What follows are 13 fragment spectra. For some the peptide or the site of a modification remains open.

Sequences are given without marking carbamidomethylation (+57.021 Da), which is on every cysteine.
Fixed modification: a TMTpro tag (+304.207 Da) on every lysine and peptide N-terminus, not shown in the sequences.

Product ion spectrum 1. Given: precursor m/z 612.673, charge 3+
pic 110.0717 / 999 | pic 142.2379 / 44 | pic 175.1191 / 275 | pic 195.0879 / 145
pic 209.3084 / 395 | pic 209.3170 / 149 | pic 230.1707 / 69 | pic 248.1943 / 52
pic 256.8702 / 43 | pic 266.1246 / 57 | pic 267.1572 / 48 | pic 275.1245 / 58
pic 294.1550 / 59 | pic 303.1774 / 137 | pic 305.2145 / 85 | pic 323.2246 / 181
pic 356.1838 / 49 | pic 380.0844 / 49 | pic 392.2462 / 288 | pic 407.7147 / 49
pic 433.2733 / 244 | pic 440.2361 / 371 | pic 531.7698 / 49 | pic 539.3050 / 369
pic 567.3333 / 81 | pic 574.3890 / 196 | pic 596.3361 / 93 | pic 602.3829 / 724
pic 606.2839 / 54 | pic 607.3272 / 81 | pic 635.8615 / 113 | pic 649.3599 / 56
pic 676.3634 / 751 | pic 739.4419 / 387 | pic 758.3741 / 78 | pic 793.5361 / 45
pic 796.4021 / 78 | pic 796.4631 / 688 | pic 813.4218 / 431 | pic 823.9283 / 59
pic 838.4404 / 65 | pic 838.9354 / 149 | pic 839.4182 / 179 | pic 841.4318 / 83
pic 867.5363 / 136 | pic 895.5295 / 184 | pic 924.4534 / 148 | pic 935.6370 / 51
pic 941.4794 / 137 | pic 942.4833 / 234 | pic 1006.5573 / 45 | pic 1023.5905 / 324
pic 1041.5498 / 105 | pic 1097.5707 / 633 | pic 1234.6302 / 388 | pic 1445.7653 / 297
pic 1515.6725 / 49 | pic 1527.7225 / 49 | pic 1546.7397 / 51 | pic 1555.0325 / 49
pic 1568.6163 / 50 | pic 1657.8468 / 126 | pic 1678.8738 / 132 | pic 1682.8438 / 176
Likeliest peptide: SPLHGVQHHVHQR (very high, 99%)
Identified fragments: y1 = 175.1191, y2 = 303.1774, y3 = 440.2361, y4 = 539.3050, y5 = 676.3634, y6 = 813.4218, y7 = 941.4794, y9 = 1097.5707, y10 = 1234.6302, b1 = 392.2462, b3 = 602.3829, b4 = 739.4419, b5 = 796.4631, b6 = 895.5295, b7 = 1023.5905, b9(2+) = 649.3599, y6-NH3 = 796.4021, y7-NH3 = 924.4534, b7-NH3 = 1006.5573, a3 = 574.3890, a6 = 867.5363, internal-HG = 195.0879, internal-QH = 266.1246, internal-HH = 275.1245, internal-HGV = 294.1550, imm(H) = 110.0717, cleaved tag = 305.2145

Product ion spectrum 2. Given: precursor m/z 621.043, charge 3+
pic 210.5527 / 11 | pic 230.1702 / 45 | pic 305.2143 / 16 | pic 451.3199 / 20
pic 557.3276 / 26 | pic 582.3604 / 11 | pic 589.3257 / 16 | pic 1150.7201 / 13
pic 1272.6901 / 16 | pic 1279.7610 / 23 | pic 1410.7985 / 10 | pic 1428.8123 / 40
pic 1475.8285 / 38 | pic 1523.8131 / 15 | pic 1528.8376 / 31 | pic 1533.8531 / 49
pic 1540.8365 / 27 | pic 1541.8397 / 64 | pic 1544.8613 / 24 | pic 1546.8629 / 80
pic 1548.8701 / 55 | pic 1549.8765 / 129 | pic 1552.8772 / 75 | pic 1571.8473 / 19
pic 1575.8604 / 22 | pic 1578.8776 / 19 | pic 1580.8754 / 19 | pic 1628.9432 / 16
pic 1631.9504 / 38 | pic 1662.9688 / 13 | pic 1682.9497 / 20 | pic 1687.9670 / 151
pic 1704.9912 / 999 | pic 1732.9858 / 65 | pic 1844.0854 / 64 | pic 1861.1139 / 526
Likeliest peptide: RAKDAEMK (low, 50%); else something else (low, 50%)
Identified fragments: y1 = 451.3199, y2 = 582.3604, b5 = 1150.7201, b6 = 1279.7610, b7 = 1410.7985, p = 1861.1139, cleaved tag = 305.2143

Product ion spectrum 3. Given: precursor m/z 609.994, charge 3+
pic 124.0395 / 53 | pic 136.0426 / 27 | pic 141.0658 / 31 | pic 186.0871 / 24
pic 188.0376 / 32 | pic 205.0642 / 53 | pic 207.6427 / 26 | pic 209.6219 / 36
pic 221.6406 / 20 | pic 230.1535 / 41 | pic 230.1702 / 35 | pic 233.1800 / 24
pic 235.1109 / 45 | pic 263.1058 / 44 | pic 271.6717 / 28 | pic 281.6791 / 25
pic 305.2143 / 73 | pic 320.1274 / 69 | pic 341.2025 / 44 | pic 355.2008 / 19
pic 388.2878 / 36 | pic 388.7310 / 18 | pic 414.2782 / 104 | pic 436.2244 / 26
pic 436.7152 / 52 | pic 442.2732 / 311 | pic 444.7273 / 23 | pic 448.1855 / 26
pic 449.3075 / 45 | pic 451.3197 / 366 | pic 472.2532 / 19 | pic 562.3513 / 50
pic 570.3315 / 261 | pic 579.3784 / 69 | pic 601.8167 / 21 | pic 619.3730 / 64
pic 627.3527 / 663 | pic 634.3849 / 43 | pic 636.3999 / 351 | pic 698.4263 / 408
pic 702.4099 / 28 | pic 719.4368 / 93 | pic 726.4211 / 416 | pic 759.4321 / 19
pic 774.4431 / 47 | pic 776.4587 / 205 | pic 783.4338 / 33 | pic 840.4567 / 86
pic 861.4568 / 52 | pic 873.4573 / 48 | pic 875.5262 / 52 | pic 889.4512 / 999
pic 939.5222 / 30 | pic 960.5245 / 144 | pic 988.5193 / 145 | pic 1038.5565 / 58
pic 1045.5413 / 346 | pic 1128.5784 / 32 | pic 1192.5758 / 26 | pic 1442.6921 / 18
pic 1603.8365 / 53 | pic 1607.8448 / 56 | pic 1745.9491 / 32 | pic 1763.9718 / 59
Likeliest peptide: no peptide assigned

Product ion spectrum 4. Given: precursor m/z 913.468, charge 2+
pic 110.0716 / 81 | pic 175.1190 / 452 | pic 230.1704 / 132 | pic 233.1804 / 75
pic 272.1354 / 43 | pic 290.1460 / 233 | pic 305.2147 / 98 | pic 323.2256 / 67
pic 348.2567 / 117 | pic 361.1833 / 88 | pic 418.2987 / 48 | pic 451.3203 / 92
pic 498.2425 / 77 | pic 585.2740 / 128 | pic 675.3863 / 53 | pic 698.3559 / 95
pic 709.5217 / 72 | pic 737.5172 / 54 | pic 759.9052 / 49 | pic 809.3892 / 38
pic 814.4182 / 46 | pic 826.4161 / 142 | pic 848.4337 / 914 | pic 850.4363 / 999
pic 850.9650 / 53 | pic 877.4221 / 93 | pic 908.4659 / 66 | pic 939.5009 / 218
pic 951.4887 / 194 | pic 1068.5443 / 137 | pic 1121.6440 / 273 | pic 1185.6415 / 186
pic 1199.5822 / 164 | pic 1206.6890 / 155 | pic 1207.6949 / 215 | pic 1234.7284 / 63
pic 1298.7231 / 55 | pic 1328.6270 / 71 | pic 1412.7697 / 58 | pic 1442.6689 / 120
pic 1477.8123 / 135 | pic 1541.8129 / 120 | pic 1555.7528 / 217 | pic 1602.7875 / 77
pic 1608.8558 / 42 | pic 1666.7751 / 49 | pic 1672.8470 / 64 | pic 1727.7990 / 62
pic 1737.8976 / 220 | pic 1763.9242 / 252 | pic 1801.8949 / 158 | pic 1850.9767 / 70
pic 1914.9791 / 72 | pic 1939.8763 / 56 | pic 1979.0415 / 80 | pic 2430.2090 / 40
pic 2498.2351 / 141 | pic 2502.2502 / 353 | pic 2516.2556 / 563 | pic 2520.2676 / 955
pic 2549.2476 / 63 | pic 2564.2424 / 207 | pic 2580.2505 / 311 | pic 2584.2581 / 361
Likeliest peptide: unassigned

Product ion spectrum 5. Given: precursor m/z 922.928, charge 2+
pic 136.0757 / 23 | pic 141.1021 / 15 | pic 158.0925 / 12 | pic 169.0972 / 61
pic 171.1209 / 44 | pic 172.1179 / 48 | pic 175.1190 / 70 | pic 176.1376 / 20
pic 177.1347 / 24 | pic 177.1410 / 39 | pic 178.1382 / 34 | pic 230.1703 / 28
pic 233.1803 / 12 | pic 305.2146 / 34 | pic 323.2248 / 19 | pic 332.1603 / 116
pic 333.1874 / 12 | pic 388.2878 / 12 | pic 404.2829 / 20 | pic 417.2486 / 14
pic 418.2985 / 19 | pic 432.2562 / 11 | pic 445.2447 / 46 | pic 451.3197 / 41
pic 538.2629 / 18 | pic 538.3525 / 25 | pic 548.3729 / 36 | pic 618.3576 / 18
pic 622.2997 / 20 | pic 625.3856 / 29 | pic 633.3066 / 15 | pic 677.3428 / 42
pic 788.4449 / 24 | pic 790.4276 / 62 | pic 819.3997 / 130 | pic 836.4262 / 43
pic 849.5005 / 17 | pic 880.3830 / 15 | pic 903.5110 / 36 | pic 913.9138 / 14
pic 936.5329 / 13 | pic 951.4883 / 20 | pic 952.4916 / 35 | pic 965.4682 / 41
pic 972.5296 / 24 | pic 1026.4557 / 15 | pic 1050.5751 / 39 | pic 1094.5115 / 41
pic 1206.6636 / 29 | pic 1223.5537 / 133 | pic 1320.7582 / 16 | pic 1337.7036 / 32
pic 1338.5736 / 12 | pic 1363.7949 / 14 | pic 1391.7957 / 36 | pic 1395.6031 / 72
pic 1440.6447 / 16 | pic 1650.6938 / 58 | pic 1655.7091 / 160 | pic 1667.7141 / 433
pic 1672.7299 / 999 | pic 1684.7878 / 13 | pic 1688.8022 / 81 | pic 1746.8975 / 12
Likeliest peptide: no peptide assigned

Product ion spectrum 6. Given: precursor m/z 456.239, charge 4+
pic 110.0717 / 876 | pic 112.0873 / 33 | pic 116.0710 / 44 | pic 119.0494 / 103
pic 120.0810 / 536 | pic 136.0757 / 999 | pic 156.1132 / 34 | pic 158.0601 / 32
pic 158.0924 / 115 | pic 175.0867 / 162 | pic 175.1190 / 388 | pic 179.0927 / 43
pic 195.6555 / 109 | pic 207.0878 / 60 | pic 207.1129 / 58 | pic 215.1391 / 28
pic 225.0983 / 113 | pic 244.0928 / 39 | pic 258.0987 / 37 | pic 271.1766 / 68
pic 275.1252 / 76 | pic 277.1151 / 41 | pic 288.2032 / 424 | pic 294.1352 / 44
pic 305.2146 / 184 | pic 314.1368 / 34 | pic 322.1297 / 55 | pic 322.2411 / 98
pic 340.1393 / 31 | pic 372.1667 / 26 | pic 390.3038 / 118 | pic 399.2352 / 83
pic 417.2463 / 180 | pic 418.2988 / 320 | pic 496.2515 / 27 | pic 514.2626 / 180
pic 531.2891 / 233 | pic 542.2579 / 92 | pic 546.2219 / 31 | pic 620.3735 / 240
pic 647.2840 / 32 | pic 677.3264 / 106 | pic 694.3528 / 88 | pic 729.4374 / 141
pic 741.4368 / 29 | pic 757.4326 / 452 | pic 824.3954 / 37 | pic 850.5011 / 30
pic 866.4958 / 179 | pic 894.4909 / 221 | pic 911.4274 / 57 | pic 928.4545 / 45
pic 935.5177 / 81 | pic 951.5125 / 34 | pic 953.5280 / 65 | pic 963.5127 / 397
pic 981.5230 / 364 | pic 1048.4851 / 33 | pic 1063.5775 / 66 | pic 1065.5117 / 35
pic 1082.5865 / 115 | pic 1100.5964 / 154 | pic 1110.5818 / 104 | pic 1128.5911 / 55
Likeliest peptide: no peptide assigned

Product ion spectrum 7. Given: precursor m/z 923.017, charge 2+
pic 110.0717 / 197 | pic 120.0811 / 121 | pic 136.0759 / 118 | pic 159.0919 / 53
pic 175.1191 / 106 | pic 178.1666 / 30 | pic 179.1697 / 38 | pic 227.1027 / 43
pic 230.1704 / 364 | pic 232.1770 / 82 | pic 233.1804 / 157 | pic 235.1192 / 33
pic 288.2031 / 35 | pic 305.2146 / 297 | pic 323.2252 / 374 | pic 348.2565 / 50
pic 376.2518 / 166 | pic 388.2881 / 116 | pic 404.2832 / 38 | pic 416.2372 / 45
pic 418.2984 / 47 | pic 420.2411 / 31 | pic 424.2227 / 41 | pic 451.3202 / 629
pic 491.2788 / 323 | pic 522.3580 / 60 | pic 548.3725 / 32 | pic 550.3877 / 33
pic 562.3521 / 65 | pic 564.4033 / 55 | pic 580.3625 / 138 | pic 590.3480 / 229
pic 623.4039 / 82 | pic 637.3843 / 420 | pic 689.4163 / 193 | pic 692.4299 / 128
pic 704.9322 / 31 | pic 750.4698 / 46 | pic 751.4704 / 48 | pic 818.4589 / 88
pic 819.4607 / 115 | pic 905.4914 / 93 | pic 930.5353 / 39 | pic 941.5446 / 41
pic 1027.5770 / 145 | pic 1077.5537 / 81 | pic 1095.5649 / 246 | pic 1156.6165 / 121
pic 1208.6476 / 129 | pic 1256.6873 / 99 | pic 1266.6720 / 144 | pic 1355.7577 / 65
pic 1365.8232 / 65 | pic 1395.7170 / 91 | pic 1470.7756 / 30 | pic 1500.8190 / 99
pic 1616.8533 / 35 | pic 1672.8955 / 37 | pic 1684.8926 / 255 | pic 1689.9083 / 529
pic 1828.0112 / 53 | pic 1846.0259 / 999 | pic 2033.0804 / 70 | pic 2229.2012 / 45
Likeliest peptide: DLGM[Oxidation]GTSLIGEK (low, 40%); else DLGM[Oxidation]GTSLIEGK (very low, 10%); else something else (low, 50%)
The order of two neighbouring residues is in doubt.
Identified fragments, taking the likeliest candidate: y1 = 451.3202, y2 = 580.3625, y3 = 637.3843, y4 = 750.4698, b1 = 420.2411, b3 = 590.3480, b8 = 1095.5649, b9 = 1208.6476, b8-H2O = 1077.5537, a3 = 562.3521, cleaved tag = 305.2146

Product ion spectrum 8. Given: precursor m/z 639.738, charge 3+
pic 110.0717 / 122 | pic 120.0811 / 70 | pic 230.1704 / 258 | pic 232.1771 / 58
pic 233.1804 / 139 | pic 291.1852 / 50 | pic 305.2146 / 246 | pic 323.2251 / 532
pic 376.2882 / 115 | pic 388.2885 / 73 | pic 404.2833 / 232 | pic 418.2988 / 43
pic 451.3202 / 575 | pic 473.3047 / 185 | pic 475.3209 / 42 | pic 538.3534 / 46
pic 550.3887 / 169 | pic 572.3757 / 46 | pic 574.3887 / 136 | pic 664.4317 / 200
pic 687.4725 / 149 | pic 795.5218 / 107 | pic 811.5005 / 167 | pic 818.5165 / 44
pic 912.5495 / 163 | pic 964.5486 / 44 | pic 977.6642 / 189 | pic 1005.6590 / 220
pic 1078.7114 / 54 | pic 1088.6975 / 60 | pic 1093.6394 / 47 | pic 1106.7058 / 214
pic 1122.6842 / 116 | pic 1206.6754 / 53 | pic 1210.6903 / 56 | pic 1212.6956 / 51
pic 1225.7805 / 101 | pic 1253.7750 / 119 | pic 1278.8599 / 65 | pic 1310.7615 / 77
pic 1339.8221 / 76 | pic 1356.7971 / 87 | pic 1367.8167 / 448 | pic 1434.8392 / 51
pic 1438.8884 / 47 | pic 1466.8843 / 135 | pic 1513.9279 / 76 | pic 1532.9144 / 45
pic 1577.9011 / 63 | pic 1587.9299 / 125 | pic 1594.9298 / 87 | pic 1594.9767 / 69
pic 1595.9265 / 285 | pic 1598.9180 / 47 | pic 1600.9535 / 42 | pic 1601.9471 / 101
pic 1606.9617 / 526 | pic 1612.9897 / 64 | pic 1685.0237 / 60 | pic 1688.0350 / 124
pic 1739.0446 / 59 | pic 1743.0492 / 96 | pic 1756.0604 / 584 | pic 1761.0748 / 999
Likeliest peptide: none found

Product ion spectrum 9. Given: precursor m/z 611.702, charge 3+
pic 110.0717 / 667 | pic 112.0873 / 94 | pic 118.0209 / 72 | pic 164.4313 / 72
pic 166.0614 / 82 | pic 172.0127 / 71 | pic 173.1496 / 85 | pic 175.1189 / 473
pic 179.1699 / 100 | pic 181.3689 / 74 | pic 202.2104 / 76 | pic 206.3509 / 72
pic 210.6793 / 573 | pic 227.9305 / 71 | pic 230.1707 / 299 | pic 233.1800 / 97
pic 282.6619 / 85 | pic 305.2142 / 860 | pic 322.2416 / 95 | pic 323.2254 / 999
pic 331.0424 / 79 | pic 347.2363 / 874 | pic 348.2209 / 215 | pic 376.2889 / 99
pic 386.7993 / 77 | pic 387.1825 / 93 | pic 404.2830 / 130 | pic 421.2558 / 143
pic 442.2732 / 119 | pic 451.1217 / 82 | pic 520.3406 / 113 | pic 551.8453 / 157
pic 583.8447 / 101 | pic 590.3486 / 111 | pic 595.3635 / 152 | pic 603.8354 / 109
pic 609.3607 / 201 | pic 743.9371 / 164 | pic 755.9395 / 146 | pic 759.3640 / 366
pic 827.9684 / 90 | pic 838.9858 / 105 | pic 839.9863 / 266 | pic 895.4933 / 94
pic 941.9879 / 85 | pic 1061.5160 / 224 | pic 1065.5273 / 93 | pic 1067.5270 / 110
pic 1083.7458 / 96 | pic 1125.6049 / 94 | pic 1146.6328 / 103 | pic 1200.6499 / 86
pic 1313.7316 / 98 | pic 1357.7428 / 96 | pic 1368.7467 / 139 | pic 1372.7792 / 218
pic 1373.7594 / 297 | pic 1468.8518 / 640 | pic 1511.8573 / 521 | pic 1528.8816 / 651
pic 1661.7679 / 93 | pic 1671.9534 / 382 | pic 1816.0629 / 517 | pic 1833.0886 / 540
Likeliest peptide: unknown

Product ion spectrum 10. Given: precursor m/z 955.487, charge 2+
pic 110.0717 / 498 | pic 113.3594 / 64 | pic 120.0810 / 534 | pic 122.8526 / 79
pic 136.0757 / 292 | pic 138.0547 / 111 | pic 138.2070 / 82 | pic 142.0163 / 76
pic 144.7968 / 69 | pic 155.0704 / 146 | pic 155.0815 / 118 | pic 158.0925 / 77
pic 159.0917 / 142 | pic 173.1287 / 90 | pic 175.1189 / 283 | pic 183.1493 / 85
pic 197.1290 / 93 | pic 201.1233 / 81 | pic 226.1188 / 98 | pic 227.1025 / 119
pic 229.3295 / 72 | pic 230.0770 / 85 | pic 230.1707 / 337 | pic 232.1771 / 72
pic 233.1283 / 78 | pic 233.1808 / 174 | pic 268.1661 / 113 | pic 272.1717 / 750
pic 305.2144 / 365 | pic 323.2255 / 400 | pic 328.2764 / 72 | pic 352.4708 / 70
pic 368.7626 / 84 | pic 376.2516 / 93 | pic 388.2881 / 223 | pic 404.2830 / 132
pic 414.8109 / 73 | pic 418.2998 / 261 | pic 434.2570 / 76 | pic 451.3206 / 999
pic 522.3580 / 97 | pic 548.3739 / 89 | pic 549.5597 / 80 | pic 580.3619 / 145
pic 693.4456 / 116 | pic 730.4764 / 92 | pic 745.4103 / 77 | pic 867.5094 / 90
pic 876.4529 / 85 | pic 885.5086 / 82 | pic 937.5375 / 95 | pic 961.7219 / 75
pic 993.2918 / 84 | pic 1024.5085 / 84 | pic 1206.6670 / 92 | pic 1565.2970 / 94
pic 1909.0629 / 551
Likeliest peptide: unknown

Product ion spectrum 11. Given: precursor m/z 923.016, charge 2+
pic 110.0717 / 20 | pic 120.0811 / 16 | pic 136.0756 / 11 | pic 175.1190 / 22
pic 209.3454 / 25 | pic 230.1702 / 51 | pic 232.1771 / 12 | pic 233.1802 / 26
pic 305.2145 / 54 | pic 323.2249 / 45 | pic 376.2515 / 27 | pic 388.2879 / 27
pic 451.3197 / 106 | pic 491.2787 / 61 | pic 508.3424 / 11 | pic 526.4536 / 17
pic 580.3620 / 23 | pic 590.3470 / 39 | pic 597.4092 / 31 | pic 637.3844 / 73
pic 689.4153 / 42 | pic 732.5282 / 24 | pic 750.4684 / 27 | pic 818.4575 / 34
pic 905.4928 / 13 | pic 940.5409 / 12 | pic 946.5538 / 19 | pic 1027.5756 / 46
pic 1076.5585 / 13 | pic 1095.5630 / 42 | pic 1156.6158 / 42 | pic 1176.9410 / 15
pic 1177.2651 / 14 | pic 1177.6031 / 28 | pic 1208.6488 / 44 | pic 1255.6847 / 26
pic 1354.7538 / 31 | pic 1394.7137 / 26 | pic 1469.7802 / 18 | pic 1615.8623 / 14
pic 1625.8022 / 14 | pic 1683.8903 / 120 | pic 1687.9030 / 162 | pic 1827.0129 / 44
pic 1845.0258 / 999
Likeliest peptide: DLGM[Oxidation]GTSLIEGK (moderate, 65%); else something else (very low, 35%)
Identified fragments: y1 = 451.3197, y2 = 508.3424, y3 = 637.3844, y4 = 750.4684, y9 = 1255.6847, b3 = 590.3470, b8 = 1095.5630, b9 = 1208.6488, b11 = 1394.7137, p = 1845.0258, cleaved tag = 305.2145

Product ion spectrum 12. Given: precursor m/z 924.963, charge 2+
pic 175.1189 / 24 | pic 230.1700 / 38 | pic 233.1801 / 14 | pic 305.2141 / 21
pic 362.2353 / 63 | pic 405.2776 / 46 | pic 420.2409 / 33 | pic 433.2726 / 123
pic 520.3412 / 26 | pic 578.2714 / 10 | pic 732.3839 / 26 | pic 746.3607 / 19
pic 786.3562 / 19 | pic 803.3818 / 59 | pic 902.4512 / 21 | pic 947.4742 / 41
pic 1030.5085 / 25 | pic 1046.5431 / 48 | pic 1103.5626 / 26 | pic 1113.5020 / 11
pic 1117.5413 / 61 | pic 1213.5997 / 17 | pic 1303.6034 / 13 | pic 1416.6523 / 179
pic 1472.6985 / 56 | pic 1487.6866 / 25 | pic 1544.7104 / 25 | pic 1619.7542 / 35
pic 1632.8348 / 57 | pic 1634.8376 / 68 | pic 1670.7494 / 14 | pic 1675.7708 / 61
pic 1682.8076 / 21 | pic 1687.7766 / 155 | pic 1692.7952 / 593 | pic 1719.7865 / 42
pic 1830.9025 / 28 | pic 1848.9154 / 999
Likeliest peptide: GAP[Oxidation]GESGAVGPAGAMGSR (moderate, 65%); else something else (very low, 35%)
Identified fragments: y1 = 175.1189, y6 = 578.2714, y8 = 746.3607, y9 = 803.3818, y10 = 902.4512, y12 = 1030.5085, y13 = 1117.5413, y15 = 1303.6034, y16 = 1416.6523, y17 = 1487.6866, b1 = 362.2353, b2 = 433.2726, b5 = 732.3839, b8 = 947.4742, b9 = 1046.5431, b10 = 1103.5626, y9-NH3 = 786.3562, a2 = 405.2776, p = 1848.9154, cleaved tag = 305.2141

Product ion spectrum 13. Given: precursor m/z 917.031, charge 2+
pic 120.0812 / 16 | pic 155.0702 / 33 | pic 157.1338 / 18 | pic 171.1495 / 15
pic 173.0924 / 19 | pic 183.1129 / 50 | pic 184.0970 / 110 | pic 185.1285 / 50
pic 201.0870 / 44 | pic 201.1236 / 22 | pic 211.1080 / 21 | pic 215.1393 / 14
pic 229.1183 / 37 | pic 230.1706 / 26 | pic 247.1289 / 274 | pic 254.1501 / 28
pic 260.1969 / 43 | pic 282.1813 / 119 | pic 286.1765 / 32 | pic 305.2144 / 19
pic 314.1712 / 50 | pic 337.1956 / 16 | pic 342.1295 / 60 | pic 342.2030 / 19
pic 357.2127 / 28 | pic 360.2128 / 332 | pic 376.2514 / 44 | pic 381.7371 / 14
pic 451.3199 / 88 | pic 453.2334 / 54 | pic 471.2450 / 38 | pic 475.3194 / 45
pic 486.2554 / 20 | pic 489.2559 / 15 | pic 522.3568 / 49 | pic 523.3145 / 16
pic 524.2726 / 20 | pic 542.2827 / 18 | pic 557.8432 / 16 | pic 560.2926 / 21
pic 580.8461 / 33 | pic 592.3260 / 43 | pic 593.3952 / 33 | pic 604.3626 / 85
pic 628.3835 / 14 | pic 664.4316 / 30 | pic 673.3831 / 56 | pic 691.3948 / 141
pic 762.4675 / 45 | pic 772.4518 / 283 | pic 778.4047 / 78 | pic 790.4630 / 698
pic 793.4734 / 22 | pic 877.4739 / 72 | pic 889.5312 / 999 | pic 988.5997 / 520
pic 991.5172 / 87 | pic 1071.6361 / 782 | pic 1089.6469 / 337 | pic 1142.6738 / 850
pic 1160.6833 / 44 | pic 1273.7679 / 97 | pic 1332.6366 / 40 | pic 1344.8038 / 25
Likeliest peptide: unknown

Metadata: This sample is of Python bivittatus origin. The sample was digested using trypsin. Mass spectrometer: Q Exactive HF-X. Fragment peaks have been charge-reduced to 1+ wherever their charge could be determined.